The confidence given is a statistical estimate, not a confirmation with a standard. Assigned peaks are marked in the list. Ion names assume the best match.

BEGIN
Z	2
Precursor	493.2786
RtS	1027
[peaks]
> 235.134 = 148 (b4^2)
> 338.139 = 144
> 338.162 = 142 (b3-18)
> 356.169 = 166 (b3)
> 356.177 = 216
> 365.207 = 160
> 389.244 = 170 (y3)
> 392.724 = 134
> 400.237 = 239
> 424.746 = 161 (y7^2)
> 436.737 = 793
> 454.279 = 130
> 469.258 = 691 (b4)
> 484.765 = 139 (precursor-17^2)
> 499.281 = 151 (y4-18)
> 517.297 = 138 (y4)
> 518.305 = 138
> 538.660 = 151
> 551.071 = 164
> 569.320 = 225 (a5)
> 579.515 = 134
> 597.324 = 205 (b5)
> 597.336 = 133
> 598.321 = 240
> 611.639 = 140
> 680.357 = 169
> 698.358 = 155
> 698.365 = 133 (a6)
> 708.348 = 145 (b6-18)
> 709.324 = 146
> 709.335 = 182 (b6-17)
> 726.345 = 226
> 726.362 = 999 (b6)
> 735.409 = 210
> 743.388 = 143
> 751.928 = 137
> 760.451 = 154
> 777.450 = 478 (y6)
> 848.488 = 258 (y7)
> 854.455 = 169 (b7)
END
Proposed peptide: HAFIQEKI, 0.99
Formula: C46H72N12O12; Monoisotopic mass: 984.5393 Da; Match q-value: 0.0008; Measured neutral mass: 984.543 Da

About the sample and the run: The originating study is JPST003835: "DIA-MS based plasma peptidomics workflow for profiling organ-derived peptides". The analysed material came from Mus musculus. Recorded for this sample: material: liver; extract: endogenous peptide extract. Protease digestion: not performed. Spectrometer: timsTOF HT.